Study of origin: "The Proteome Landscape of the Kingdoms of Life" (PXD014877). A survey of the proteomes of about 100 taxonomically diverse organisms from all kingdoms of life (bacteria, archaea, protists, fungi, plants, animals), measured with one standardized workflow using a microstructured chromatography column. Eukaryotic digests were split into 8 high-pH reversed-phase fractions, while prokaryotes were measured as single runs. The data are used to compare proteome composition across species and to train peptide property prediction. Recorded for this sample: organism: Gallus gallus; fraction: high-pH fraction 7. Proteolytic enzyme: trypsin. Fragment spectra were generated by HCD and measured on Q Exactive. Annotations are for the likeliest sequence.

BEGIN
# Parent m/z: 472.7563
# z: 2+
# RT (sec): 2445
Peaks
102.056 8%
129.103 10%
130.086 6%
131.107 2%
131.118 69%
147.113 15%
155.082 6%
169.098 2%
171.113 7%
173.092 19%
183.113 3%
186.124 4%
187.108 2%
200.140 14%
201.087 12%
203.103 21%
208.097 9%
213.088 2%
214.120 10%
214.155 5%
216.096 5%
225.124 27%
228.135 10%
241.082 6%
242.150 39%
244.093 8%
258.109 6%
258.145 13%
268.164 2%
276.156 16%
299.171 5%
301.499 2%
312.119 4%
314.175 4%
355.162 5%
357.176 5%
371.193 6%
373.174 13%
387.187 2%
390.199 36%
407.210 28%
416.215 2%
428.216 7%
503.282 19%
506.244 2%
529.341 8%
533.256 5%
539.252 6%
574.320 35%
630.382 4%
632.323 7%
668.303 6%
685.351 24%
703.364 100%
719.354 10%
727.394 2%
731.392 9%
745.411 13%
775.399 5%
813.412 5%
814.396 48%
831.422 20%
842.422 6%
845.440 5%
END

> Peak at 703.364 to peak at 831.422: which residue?
The separation is 128.058, consistent with glutamine (Q) at residue mass 128.059.

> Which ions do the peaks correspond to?
147.113 [y1] | 276.156 [y2] | 390.199 [y3] | 503.282 [y4] | 574.320 [y5] | 703.364 [y6] | 831.422 [y7] | 416.215 [y7^2] | 242.150 [b2] | 371.193 [b3] | 129.103 [y1-H2O] | 130.086 [y1-NH3] | 258.145 [y2-H2O] | 373.174 [y3-NH3] | 685.351 [y6-H2O] | 813.412 [y7-H2O] | 814.396 [y7-NH3] | 407.210 [y7-H2O^2] | 225.124 [b2-NH3] | 214.155 [a2] | 173.092 [EA-CO internal] | 200.140 [LN-CO internal] | 201.087 [EA internal] | 216.096 [NE-CO internal] | 228.135 [LN internal] | 244.093 [NE internal] | 258.109 [QE internal] | 299.171 [ALN internal] | 357.176 [LNE internal] | 428.216 [EALN internal] | 102.056 [E immonium]

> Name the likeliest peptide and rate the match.
LQEALNEK (95%)

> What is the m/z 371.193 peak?
That's b3 at m/z 371.193, in other words the first 3 residues (LQE), charge 1+.

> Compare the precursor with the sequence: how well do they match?
Computed m/z 472.7560, giving +0.6 ppm error.